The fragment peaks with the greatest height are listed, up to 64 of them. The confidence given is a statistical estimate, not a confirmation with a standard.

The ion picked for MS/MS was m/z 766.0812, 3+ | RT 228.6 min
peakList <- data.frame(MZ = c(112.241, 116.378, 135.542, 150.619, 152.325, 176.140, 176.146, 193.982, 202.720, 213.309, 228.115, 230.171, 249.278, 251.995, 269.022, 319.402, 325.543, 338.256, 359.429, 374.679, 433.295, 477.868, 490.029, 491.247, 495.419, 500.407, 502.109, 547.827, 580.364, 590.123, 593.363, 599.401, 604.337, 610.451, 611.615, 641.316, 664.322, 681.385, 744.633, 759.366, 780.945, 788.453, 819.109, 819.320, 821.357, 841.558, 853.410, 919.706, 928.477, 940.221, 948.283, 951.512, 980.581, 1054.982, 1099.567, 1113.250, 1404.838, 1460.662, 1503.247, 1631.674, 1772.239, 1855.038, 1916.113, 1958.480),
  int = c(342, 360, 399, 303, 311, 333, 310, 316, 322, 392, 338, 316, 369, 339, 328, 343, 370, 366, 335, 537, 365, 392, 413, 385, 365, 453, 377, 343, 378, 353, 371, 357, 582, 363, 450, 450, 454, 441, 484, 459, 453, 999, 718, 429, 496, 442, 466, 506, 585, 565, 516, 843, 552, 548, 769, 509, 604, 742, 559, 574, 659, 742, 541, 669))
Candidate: (+229.16)-TC(+57.02)IIAYFVPC(+57.02)YVFGK(+229.16)
Est. probability: 0.90
Matched intensity: 16%
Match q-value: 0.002
Measured neutral mass: 2295.222 Da
Explained peaks: whole tag = 230.171; y2 = 433.295; b2 = 491.247; y3 = 580.364; b3 = 604.337; b5 = 788.453; b6 = 951.512; y7 = 1099.567

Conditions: The sample under study is from Mytilus galloprovincialis. The sample: run type: fraction series; material: gills; mixed conditions: control, solvent control (acetone) and TDCPP 10 µg/L at 7 and 28 days; extract: high pH reversed-phase peptide fraction; fraction: fraction 8. Digest: trypsin. The instrument used was LTQ Orbitrap Elite.